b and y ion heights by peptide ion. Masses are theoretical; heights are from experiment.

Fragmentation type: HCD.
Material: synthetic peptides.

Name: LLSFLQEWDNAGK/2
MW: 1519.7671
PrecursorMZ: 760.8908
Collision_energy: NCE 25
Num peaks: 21
147.113 94 y1
204.134 111 y2
227.175 841 b2
275.171 100 y3
314.207 268 b3
389.214 78 y4
461.276 243 b4
504.241 304 y5
530.757 172 y9++
574.360 242 b5
604.291 81 y10++
647.807 269 y11++
690.321 434 y6
702.419 64 b6
704.349 297 y12++
819.363 681 y7
947.422 999 y8
1017.540 193 b8
1060.506 590 y9
1207.574 271 y10
1294.606 956 y11

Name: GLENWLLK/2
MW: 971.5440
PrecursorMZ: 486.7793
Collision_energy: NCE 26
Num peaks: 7
147.113 193 y1
171.113 427 b2
260.197 209 y2
373.281 145 y3
673.403 291 y5
713.362 85 b6
802.446 999 y6

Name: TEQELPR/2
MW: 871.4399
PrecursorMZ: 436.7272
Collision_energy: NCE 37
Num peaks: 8
175.119 375 y1
231.098 252 b2
272.172 852 y2
359.156 35 b3
385.256 489 y3
514.298 492 y4
642.357 999 y5
771.400 124 y6

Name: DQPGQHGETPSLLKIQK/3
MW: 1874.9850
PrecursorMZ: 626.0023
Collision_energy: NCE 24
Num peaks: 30
147.113 24 y1
244.093 320 b2
275.171 12 y2
341.146 4 b3
388.255 10 y3
425.178 4 b8++
463.805 86 y8++
475.702 14 b9++
514.329 24 y9++
516.350 16 y4
524.228 3 b10++
567.744 3 b11++
607.361 11 y11++
624.286 5 b12++
629.434 26 y5
663.284 6 b6
675.891 28 y12++
680.828 5 b13++
739.920 3 y13++
742.519 12 y6
768.431 38 y14++
801.418 11 b15++
816.957 999 y15++
829.551 14 y7
849.349 10 b8
865.447 11 b16++
926.603 30 y8
950.396 24 b9
1027.651 7 y9
1213.715 5 y11

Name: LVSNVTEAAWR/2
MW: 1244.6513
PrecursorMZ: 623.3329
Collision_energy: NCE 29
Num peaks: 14
175.119 183 y1
213.160 370 b2
300.192 64 b3
361.198 76 y2
414.235 106 b4
432.235 68 y3
503.272 187 y4
513.303 76 b5
632.315 211 y5
733.363 879 y6
832.431 222 y7
946.474 192 y8
1033.506 999 y9
1132.575 49 y10

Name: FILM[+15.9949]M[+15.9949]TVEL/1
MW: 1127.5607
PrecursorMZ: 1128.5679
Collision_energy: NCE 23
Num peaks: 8
521.279 91 b4
608.296 250 y5
668.315 162 b5
755.331 235 y6
769.362 284 b6
868.415 999 y7
868.431 999 b7
997.473 739 b8

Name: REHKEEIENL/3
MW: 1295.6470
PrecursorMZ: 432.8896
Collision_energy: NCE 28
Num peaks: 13
132.102 458 y1
276.156 184 b4++
286.151 192 b2
340.677 250 b5++
405.199 999 b6++
423.210 660 b3
461.741 673 b7++
526.262 283 b8++
551.305 171 b4
583.283 260 b9++
680.347 237 b5
809.390 339 b6
922.474 69 b7

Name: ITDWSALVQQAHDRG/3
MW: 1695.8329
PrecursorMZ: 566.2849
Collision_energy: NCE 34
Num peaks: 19
215.139 422 b2
232.140 196 y2
330.166 152 b3
347.167 174 y3
406.194 111 y7++
455.728 206 y8++
484.226 239 y4
512.270 208 y9++
547.789 191 y10++
555.263 460 y5
591.305 231 y11++
674.314 90 b6
683.322 429 y6
684.344 183 y12++
792.382 142 y14++
811.381 999 y7
910.449 725 y8
1023.533 382 y9
1094.570 191 y10

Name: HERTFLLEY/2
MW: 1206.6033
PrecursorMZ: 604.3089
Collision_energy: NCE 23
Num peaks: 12
182.081 300 y1
267.109 29 b2
311.124 63 y2
392.709 37 b6++
449.251 225 b7++
513.772 999 b8++
784.410 79 b6
785.408 36 y6
897.494 283 b7
941.509 47 y7
1026.537 142 b8
1070.552 57 y8